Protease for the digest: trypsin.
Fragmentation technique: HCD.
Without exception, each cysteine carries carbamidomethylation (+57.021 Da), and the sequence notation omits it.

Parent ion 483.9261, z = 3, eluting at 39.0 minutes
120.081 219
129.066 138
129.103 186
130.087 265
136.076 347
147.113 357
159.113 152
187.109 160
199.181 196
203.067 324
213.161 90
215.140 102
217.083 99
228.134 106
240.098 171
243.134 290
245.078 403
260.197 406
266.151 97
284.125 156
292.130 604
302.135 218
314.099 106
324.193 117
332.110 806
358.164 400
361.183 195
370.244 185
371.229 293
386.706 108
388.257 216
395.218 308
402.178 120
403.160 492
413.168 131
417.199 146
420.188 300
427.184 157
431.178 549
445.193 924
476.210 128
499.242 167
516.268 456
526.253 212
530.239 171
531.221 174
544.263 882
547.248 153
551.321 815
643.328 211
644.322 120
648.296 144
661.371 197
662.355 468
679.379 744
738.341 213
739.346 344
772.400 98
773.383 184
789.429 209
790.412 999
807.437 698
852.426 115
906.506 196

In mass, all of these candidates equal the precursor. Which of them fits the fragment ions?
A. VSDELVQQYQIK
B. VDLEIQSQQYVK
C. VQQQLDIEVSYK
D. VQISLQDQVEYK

A; VSDELVQQYQIK.

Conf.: confident, 99%
Annotated peaks:
ion	m/z
y1-H2O	129.103
y1-NH3	130.087
imm(Y)	136.076
y1	147.113
a2	159.113
b2	187.109
int(SD)	203.067
int(LV)	213.161
int(EL-CO)	215.140
int(DE-CO)	217.083
int(VQ)	228.134
int(EL)	243.134
int(DE)	245.078
y2	260.197
b3-H2O	284.125
int(QY)	292.130
b3	302.135
int(SDE-H2O)	314.099
int(SDE)	332.110
int(DEL)	358.164
y3-H2O	370.244
y3-NH3	371.229
y3	388.257
b4-H2O	413.168
int(QQY)	420.188
b4	431.178
int(SDEL)	445.193
a5	516.268
b5-H2O	526.253
b5	544.263
y4	551.321
b6	643.328
y5-NH3	662.355
y5	679.379
y6-NH3	790.412
y6	807.437
y7	906.506